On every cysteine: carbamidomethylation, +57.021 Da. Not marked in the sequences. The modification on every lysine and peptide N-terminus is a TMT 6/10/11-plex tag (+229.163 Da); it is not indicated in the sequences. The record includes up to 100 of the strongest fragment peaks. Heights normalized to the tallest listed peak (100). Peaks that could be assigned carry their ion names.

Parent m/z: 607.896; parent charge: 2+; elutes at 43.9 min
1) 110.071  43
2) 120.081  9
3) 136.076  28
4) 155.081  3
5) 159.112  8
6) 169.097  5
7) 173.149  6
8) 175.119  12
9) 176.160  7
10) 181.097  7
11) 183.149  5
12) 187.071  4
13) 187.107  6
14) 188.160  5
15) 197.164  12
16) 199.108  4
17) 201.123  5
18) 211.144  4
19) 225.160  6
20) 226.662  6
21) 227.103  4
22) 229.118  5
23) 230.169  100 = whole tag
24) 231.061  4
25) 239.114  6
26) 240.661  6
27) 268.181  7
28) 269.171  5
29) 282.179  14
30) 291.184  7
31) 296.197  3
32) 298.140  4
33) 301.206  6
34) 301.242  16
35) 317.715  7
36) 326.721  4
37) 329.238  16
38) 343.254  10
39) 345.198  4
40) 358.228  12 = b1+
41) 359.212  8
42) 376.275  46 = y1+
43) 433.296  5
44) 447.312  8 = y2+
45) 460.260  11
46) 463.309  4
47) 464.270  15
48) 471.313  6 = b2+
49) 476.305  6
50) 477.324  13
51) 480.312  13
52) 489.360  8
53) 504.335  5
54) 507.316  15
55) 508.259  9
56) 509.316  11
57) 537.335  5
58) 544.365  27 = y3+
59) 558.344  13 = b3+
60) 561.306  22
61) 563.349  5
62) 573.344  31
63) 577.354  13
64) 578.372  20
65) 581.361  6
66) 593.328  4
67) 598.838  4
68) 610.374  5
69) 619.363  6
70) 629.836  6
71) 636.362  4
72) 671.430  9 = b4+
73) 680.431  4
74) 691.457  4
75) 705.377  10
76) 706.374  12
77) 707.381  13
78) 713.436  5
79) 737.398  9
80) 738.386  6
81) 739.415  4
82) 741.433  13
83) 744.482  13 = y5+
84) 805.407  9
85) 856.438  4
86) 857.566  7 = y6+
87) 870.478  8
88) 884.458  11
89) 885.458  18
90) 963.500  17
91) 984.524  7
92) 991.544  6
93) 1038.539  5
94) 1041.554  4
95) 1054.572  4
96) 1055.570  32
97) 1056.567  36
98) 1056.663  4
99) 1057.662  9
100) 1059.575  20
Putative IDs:
  QISLPAK (good, 90%)
Elemental formula: C50[13C]8H101N11[15N]2O14
Calculated monoisotopic mass: 1213.7800 Da
Explained intensity: 22%
Bonds covered: 6 of 6
Measured neutral mass: 1213.777 Da

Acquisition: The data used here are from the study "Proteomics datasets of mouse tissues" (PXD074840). The sample analysed here came from Mus musculus. Digested with trypsin. Recorded with HCD fragmentation (instrument: Orbitrap Exploris 240).